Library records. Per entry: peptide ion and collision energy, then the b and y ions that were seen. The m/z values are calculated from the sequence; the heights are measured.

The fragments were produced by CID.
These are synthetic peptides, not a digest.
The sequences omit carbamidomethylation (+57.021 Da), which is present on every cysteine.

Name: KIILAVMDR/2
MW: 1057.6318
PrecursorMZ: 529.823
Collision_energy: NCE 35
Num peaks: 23
175.119 5 y1
242.186 7 b2
260.631 1 y4++
270.199 1 b5++
290.146 2 y2
296.150 1 y5++
319.734 1 b6++
352.692 1 y6++
355.270 10 b3
385.254 1 b7++
409.234 1 y7++
421.186 11 y3
465.776 1 y8++
468.354 14 b4
520.255 31 y4
539.392 7 b5
591.292 44 y5
638.460 7 b6
704.376 48 y6
769.500 3 b7
817.460 100 y7
884.527 10 b8
930.544 56 y8

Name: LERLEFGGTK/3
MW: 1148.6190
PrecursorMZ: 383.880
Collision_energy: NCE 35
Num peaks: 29
147.113 2 y1
153.095 1 y3++
181.605 2 y4++
200.121 2 b3++
243.134 23 b2
248.160 2 y2
255.140 26 y5++
256.663 3 b4++
305.182 9 y3
319.661 1 y6++
321.184 29 b5++
362.203 34 y4
376.203 2 y7++
394.719 7 b6++
399.235 6 b3
423.229 4 b7++
451.740 1 b8++
454.253 55 y8++
502.264 5 b9++
509.272 59 y5
512.319 6 b4
518.775 100 y9++
638.314 3 y6
641.362 21 b5
751.398 1 y7
788.430 2 b6
845.452 1 b7
902.473 1 b8
907.500 1 y8

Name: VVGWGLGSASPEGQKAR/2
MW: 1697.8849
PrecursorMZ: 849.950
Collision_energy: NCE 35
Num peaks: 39
246.156 2 y2
256.166 1 b3
374.251 5 y3
436.733 1 y8++
442.245 4 b4
472.251 2 y9++
499.266 6 b5
502.310 1 y4
515.767 1 y10++
544.278 5 y11++
559.331 25 y5
600.820 8 y12++
612.350 6 b6
629.331 20 y13++
669.372 7 b7
688.374 5 y6
722.371 26 y14++
727.375 1 b15++
750.881 100 y15++
756.404 4 b8
785.426 74 y7
800.416 18 y16++
827.441 7 b9
872.458 58 y8
914.473 4 b10
943.496 33 y9
1011.526 1 b11
1030.528 27 y10
1087.549 83 y11
1140.568 6 b12
1197.590 1 b13
1200.633 15 y12
1257.655 43 y13
1325.648 3 b14
1443.734 2 y14
1453.743 2 b15
1500.755 5 y15
1524.781 5 b16
1599.824 1 y16

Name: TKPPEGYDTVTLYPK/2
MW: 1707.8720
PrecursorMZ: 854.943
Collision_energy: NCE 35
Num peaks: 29
244.166 1 y2
327.203 1 b3
407.229 1 y3
444.709 1 b8++
520.313 1 y4
553.298 1 b5
610.320 1 b6
621.361 1 y5
643.319 1 y11++
691.846 1 y12++
720.429 1 y6
733.364 1 b13++
740.372 100 y13++
773.383 1 b7
781.891 1 b14++
804.419 1 y14++
821.477 2 y7
888.410 1 b8
936.504 1 y8
989.457 1 b9
1088.526 1 b10
1099.567 1 y9
1156.589 1 y10
1189.573 1 b11
1285.631 1 y11
1302.658 1 b12
1382.684 3 y12
1465.721 4 b13
1479.737 8 y13

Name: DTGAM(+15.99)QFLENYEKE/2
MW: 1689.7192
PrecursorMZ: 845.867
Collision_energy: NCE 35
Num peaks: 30
274.103 2 b3
276.155 26 y2
345.140 6 b4
405.198 22 y3
492.176 14 b5
536.253 5 y8++
568.261 46 y4
600.283 3 y9++
620.234 20 b6
673.800 24 y10++
682.304 100 y5
709.319 12 y11++
737.830 56 y12++
767.303 42 b7
772.340 21 b13++
788.353 28 y13++
811.347 94 y6
880.387 47 b8
924.431 84 y7
1009.430 56 b9
1071.499 67 y8
1123.472 28 b10
1199.558 52 y9
1286.536 32 b11
1346.593 27 y10
1415.578 64 b12
1417.630 6 y11
1474.652 6 y12
1543.673 1 b13
1575.700 1 y13

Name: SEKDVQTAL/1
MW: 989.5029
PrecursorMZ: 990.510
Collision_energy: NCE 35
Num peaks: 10
345.177 2 b3
432.245 2 y4
460.204 7 b4
531.314 5 y5
559.272 30 b5
687.331 38 b6
774.436 18 y7
788.378 29 b7
859.416 100 b8
903.478 1 y8

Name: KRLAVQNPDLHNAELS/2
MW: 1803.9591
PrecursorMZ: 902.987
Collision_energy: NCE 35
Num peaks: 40
285.203 1 b2
348.177 1 y3
398.287 1 b3
419.214 1 y4
454.277 1 b8++
469.325 2 b4
498.243 1 y9++
511.791 1 b9++
533.257 1 y5
555.265 1 y10++
568.333 5 b10++
568.393 5 b5
619.294 1 y11++
636.862 9 b11++
668.828 1 y12++
670.315 11 y6
693.884 19 b12++
696.452 9 b6
704.347 1 y13++
729.402 33 b13++
783.400 26 y7
793.924 63 b14++
810.494 26 b7
838.939 12 y15++
850.466 100 b15++
898.427 1 y8
907.547 1 b8
995.479 13 y9
1022.574 60 b9
1109.522 5 y10
1135.658 19 b10
1237.581 3 y11
1272.717 14 b11
1336.649 2 y12
1386.760 1 b12
1407.686 1 y13
1457.797 1 b13
1520.770 3 y14
1586.840 1 b14
1676.871 1 y15

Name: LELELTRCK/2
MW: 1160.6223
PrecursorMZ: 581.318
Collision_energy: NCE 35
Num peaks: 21
243.134 28 b2
282.650 1 y4++
307.143 5 y2
339.192 5 y5++
356.218 7 b3
403.713 4 y6++
428.250 1 b7++
460.255 100 y7++
463.245 10 y3
485.261 7 b4
508.266 1 b8++
524.776 21 y8++
564.292 33 y4
598.345 1 b5
677.376 40 y5
699.392 1 b6
806.419 32 y6
855.493 10 b7
919.503 31 y7
1015.524 5 b8
1048.546 2 y8